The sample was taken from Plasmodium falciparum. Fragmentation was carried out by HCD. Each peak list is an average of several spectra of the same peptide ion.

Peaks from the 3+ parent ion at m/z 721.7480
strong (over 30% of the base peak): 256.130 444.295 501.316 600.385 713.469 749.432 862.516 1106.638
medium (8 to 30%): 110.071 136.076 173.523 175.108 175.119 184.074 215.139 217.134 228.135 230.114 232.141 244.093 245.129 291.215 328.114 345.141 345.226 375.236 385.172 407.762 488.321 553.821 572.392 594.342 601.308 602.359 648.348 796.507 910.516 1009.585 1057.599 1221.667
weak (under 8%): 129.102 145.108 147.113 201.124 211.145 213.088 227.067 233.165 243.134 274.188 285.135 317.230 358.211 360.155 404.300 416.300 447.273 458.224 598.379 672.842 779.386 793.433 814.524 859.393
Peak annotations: whole tag at 145.108 | y1 at 175.119 | TV internal at 201.124 | DP internal at 213.088 | IT internal at 215.139 | PF-CO internal at 217.134 | NL internal at 228.135 | TQ internal at 230.114 | b1 at 232.141 | QD internal at 244.093 | PF internal at 245.129 | y2 at 274.188 | a2 at 317.230 | TQD internal at 345.141 | b2 at 345.226 | y3-NH3 at 358.211 | DPF internal at 360.155 | y3 at 375.236 | a3 at 416.300 | b3 at 444.295 | ITQD internal at 458.224 | y4 at 488.321 | b4 at 501.316 | y9 2+ at 553.821 | a5 at 572.392 | b5 at 600.385 | y5 at 602.359 | b6 at 713.469 | y6 at 749.432 | b7-H2O at 796.507 | b7 at 814.524 | y7 at 862.516 | y8 at 1009.585 | b9 at 1057.599 | y9 at 1106.638 | y10 at 1221.667
Putative IDs:
1) (+144.10)-SIVGVITQDPFLFNLTVR (0.99)
Intensity explained: 73% | Bonds covered: 17 of 17 | Residues whose order the peaks leave open: none